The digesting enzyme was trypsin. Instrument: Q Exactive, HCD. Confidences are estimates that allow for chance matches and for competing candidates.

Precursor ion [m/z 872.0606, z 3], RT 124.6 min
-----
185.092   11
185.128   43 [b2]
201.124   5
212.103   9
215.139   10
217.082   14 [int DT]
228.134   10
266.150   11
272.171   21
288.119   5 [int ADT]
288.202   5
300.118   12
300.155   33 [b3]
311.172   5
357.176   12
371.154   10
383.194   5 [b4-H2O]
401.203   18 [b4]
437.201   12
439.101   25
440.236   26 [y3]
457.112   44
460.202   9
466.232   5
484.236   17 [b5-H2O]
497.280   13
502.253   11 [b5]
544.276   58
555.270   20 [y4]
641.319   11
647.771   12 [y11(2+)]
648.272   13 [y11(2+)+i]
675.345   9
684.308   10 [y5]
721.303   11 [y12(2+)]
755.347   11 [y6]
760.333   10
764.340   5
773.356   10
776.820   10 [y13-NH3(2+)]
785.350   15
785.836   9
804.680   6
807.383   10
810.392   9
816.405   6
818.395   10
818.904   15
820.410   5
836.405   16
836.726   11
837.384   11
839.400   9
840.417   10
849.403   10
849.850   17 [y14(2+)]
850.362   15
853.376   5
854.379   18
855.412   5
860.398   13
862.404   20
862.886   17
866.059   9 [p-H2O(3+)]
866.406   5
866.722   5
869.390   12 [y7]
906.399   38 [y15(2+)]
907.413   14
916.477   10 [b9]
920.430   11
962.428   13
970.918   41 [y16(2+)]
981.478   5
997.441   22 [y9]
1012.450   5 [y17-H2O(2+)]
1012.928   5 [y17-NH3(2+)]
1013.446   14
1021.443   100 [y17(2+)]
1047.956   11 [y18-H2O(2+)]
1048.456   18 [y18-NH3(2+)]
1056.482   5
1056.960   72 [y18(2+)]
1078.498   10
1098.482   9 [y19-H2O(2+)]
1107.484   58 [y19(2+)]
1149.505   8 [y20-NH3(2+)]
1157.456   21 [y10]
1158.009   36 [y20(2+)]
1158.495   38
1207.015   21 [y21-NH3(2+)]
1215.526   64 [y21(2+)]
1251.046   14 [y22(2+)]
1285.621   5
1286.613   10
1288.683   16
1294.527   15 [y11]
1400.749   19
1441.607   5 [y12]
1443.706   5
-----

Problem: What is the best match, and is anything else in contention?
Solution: LADTTATELEQFHC[Carbamidomethyl]GANAEDQHR
Assignment confidence: 99%

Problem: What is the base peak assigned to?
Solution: The peak at m/z 1021.443 comes from y17(2+), that is, the last 17 residues (TELEQFHCGANAEDQHR), charge 2+.

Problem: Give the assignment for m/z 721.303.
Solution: At m/z 721.303: y12(2+), corresponding to the last 12 residues (FHCGANAEDQHR), charge 2+.